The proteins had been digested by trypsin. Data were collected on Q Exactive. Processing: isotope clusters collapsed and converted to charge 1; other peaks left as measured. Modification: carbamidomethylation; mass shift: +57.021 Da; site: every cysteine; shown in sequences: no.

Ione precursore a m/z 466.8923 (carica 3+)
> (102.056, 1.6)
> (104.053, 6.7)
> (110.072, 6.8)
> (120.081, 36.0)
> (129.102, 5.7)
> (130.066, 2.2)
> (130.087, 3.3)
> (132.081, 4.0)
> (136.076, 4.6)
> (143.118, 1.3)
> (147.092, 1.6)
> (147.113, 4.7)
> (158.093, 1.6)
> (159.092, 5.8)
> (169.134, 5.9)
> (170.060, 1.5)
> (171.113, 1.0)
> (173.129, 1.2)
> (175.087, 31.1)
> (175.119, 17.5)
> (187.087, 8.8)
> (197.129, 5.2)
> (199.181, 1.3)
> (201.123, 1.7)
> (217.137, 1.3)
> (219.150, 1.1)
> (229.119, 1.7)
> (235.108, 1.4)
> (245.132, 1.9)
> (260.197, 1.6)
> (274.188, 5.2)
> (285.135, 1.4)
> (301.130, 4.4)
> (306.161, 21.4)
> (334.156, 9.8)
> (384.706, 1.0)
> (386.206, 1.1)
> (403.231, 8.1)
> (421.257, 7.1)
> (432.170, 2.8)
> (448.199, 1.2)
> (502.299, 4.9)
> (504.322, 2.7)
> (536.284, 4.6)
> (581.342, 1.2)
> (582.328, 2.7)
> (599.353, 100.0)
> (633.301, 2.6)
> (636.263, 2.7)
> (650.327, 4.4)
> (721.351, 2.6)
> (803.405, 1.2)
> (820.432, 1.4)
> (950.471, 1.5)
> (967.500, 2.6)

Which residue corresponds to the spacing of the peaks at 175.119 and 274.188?
Here the gap is 99.069, a match for valine (V) with its residue mass of 99.068.

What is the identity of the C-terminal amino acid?
The residue is arginine (R).

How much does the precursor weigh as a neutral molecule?
Subtract 1.00728 from the m/z and multiply the result by 3: 1397.655 Da.

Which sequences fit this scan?
1. MYHFGLNDFVR [very strong]

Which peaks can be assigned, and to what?
104.053 (immonium M) | 110.072 (immonium H) | 120.081 (immonium F) | 136.076 (immonium Y) | 158.093 (y1-NH3) | 175.119 (y1) | 274.188 (y2) | 421.257 (y3) | 432.170 (b3) | 448.199 (int YHF) | 536.284 (y4) | 633.301 (y5-NH3) | 636.263 (b5) | 650.327 (y5) | 803.405 (y7-NH3) | 820.432 (y7) | 950.471 (y8-NH3) | 967.500 (y8)

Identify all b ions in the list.
b3 and b5.

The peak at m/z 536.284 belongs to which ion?
The ion y4 accounts for m/z 536.284: the last 4 residues (DFVR), charge 1+.